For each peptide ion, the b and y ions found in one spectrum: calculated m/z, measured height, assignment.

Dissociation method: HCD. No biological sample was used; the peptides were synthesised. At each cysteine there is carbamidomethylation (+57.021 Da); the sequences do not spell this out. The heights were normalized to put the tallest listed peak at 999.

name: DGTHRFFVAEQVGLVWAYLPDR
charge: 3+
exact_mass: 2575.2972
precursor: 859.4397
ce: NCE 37
data:
- [1189.64, 477, "y10"]
- [1160.55, 247, "b10"]
- [1019.53, 427, "y8"]
- [960.47, 257, "b8"]
- [920.46, 652, "y7"]
- [734.38, 375, "y6"]
- [663.35, 168, "y5"]
- [644.81, 373, "b11^2"]
- [580.78, 278, "b10^2"]
- [567.26, 166, "b5"]
- [500.28, 227, "y4"]
- [480.74, 231, "b8^2"]
- [431.20, 245, "b7^2"]
- [387.20, 391, "y3"]
- [175.12, 999, "y1"]

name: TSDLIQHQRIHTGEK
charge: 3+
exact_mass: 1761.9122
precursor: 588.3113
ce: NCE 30
data:
- [1105.59, 58, "y9"]
- [968.53, 17, "y8"]
- [840.47, 16, "y7"]
- [831.44, 429, "y14^2"]
- [808.91, 68, "b14^2"]
- [795.40, 22, "b7"]
- [787.92, 999, "y13^2"]
- [744.39, 20, "b13^2"]
- [730.41, 350, "y12^2"]
- [684.37, 17, "y6"]
- [673.87, 653, "y11^2"]
- [665.35, 64, "b11^2"]
- [617.33, 366, "y10^2"]
- [571.28, 90, "y5"]
- [553.30, 194, "y9^2"]
- [540.28, 25, "b9^2"]
- [530.28, 18, "b5"]
- [484.77, 65, "y8^2"]
- [434.22, 122, "y4"]
- [417.20, 117, "b4"]
- [333.18, 60, "y3"]
- [304.11, 303, "b3"]
- [189.09, 299, "b2"]
- [147.11, 162, "y1"]

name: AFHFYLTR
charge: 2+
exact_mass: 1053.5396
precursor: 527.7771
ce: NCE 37
data:
- [983.51, 10, "y7"]
- [836.44, 208, "y6"]
- [779.39, 3, "b6"]
- [699.38, 999, "y5"]
- [666.30, 12, "b5"]
- [552.31, 577, "y4"]
- [503.24, 24, "b4"]
- [492.26, 32, "y7^2"]
- [418.72, 551, "y6^2"]
- [389.25, 106, "y3"]
- [356.17, 283, "b3"]
- [350.19, 2, "y5^2"]
- [276.17, 61, "y2"]
- [219.11, 20, "b2"]
- [175.12, 199, "y1"]

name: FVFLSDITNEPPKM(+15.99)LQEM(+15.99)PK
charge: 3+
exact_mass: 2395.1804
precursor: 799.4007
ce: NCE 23
data:
- [1230.62, 14, "y10"]
- [1166.57, 13, "b10"]
- [1125.54, 30, "b19^2"]
- [1125.06, 27, "y19^2"]
- [1075.53, 999, "y18^2"]
- [1036.52, 26, "y8"]
- [1001.99, 313, "y17^2"]
- [945.45, 653, "y16^2"]
- [901.94, 150, "y15^2"]
- [844.42, 80, "y14^2"]
- [787.88, 122, "y13^2"]
- [737.36, 45, "y12^2"]
- [709.36, 27, "b6"]
- [615.81, 107, "y10^2"]
- [594.33, 25, "b5"]
- [507.30, 50, "b4"]
- [394.21, 224, "b3"]
- [247.14, 389, "b2"]
- [244.17, 7, "y2"]
- [147.11, 15, "y1"]

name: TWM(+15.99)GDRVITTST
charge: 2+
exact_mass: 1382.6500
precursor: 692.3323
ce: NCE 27
data:
- [1282.61, 10, "y11"]
- [1264.60, 83, "b11"]
- [1177.57, 422, "b10"]
- [1096.53, 698, "y10"]
- [1076.52, 548, "b9"]
- [975.47, 999, "b8"]
- [949.49, 450, "y9"]
- [892.47, 32, "y8"]
- [862.39, 266, "b7"]
- [777.45, 37, "y7"]
- [763.32, 75, "b6"]
- [641.81, 73, "y11^2"]
- [607.22, 22, "b5"]
- [589.29, 143, "b10^2"]
- [548.77, 50, "y10^2"]
- [538.76, 261, "b9^2"]
- [522.28, 45, "y5"]
- [492.19, 9, "b4"]
- [488.24, 189, "b8^2"]
- [435.17, 80, "b3"]
- [431.70, 125, "b7^2"]
- [409.19, 248, "y4"]
- [382.16, 14, "b6^2"]
- [308.15, 209, "y3"]
- [288.13, 627, "b2"]
- [207.10, 626, "y2"]
- [120.07, 152, "y1"]

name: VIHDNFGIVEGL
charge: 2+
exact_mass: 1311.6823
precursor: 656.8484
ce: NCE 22
data:
- [1181.59, 144, "b11"]
- [1124.57, 423, "b10"]
- [1100.54, 9, "y10"]
- [995.53, 955, "b9"]
- [896.46, 999, "b8"]
- [848.45, 7, "y8"]
- [783.38, 150, "b7"]
- [734.41, 17, "y7"]
- [726.36, 102, "b6"]
- [591.30, 295, "b11^2"]
- [587.34, 30, "y6"]
- [579.29, 36, "b5"]
- [562.79, 416, "b10^2"]
- [530.32, 20, "y5"]
- [498.27, 369, "b9^2"]
- [465.25, 17, "b4"]
- [448.73, 160, "b8^2"]
- [417.23, 372, "y4"]
- [392.19, 21, "b7^2"]
- [350.22, 18, "b3"]
- [318.17, 512, "y3"]
- [213.16, 11, "b2"]
- [189.12, 498, "y2"]
- [132.10, 177, "y1"]

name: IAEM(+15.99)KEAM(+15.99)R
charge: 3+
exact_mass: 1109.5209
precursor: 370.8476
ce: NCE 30
data:
- [797.36, 156, "y6"]
- [650.33, 614, "y5"]
- [522.23, 895, "y4"]
- [499.23, 999, "y8^2"]
- [463.71, 193, "y7^2"]
- [399.19, 759, "y6^2"]
- [393.19, 502, "y3"]
- [325.67, 218, "y5^2"]
- [322.15, 103, "y2"]
- [185.13, 236, "b2"]
- [175.12, 421, "y1"]

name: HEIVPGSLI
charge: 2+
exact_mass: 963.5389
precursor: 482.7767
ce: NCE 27
data:
- [833.45, 342, "b8"]
- [720.37, 735, "b7"]
- [633.34, 167, "b6"]
- [576.31, 14, "b5"]
- [486.29, 195, "y5"]
- [479.26, 999, "b4"]
- [380.19, 209, "b3"]
- [360.69, 65, "b7^2"]
- [332.22, 9, "y3"]
- [317.17, 20, "b6^2"]
- [288.66, 22, "b5^2"]
- [267.11, 138, "b2"]
- [245.19, 226, "y2"]
- [240.13, 8, "b4^2"]
- [132.10, 402, "y1"]